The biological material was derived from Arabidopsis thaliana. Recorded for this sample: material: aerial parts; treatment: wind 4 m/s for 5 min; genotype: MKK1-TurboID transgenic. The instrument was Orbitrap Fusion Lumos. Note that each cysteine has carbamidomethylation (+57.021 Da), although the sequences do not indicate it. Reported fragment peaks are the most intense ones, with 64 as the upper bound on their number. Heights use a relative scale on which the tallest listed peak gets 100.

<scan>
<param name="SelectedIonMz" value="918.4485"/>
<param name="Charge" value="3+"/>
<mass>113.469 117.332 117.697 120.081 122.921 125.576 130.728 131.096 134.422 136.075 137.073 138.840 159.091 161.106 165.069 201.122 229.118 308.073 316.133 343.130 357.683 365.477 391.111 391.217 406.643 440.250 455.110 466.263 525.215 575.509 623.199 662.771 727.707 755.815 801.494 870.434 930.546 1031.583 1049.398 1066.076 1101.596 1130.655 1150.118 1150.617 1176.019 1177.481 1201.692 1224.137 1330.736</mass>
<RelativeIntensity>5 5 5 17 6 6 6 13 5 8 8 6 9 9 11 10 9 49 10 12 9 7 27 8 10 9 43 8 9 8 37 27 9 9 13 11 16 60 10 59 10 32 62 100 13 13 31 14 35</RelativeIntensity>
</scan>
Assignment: M(ox)CM(ox)PAPTVEQFVEAVTETVLANKR
Confidence in the match: 99%
Modified residues: oxidation on M1 and oxidation on M3
Molecular formula: C117H193N31O39S3
Cleavages seen: 11 of 23
Protein match: Branched-chain-amino-acid aminotransferase 3, chloroplastic (BCAT3, Q9M401)
Protein positions: 165-188
Species: Arabidopsis thaliana
Fragment assignments: y(7) at 801.494, y(8) at 930.546, y(9) at 1031.583, y(10) at 1130.655, y(11) at 1201.692, y(12) at 1330.736, y(19)++ at 1066.076, y(20)++ at 1101.596, y(21)++ at 1150.118, b(2) at 308.073, b(3) at 455.110, b(5) at 623.199, b(10) at 1177.481, b(3)-CH4SO at 391.111, internal TV at 201.122, internal VE at 229.118, internal M(ox)PA at 316.133, internal PAPTV at 466.263, immonium F at 120.081, y(21)++ M+1 at 1150.617